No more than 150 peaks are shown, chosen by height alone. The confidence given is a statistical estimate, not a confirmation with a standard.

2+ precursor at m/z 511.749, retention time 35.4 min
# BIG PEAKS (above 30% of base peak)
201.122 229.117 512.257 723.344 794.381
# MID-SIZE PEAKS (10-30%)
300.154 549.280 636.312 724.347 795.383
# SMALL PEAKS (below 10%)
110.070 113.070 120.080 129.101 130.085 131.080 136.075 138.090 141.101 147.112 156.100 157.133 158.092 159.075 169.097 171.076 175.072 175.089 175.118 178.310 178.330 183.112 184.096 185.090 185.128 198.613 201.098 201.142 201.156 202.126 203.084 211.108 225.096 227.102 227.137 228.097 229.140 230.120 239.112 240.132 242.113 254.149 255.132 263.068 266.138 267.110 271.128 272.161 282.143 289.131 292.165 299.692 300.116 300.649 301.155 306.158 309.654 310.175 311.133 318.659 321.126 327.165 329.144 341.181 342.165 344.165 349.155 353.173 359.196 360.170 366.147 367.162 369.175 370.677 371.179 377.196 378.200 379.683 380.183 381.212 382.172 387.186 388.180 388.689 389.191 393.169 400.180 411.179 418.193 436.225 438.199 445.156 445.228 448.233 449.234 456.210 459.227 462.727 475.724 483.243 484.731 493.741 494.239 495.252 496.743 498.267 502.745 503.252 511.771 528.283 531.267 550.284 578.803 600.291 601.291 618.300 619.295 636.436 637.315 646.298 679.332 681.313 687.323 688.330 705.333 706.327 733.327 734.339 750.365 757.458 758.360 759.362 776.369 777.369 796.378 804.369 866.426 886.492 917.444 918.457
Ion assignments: 175.118 (y1) | 306.158 (y2) | 377.196 (y3) | 448.233 (y4) | 549.280 (y5) | 636.312 (y6) | 318.659 (y6++) | 723.344 (y7) | 794.381 (y8) | 229.117 (b2) | 300.154 (b3) | 387.186 (b4) | 646.298 (b7) | 158.092 (y1-NH3) | 289.131 (y2-NH3) | 360.170 (y3-NH3) | 531.267 (y5-H2O) | 266.138 (y5-H2O++) | 618.300 (y6-H2O) | 309.654 (y6-H2O++) | 705.333 (y7-H2O) | 353.173 (y7-H2O++) | 776.369 (y8-H2O) | 388.689 (y8-H2O++) | 445.228 (y9-H2O++) | 211.108 (b2-H2O) | 282.143 (b3-H2O) | 369.175 (b4-H2O) | 456.210 (b5-H2O) | 201.122 (a2) | 272.161 (a3) | 502.745 (parent-H2O++) | 131.080 (int. AS-CO) | 157.133 (int. LA-CO) | 159.075 (int. AS) | 175.072 (int. SS) | 175.089 (int. AM-CO) | 185.128 (int. LA) | 203.084 (int. AM) | 202.126 (a2 isotope) | 230.120 (b2 isotope) | 301.155 (b3 isotope) | 378.200 (y3 isotope) | 389.191 (y8-H2O++ isotope) | 449.234 (y4 isotope) | 550.284 (y5 isotope) | 637.315 (y6 isotope) | 724.347 (y7 isotope) | 777.369 (y8-H2O isotope) | 795.383 (y8 isotope)
ID: DLASSTAAMR (prob. 99%)
Modifications: none
Formula: C40H71N13O16S
Monoisotopic mass: 1021.4862 Da
Intensity explained: 76%
Precursor neutral mass: 1021.483 Da
Order taken from the database: D1-L2

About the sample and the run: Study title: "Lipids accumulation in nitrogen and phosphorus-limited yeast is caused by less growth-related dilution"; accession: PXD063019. The study covers Yarrowia lipolytica and Rhodotorula toruloides. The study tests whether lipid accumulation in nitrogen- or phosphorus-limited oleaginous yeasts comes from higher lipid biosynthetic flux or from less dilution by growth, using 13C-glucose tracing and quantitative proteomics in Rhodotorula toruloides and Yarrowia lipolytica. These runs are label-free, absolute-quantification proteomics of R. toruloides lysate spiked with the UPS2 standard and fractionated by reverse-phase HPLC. Experimental condition: strain: IFO0880; material: cells; method: label-free data-dependent acquisition, Orbitrap Fusion Lumos. The proteins had been digested by trypsin. The experiment used HCD for fragmentation.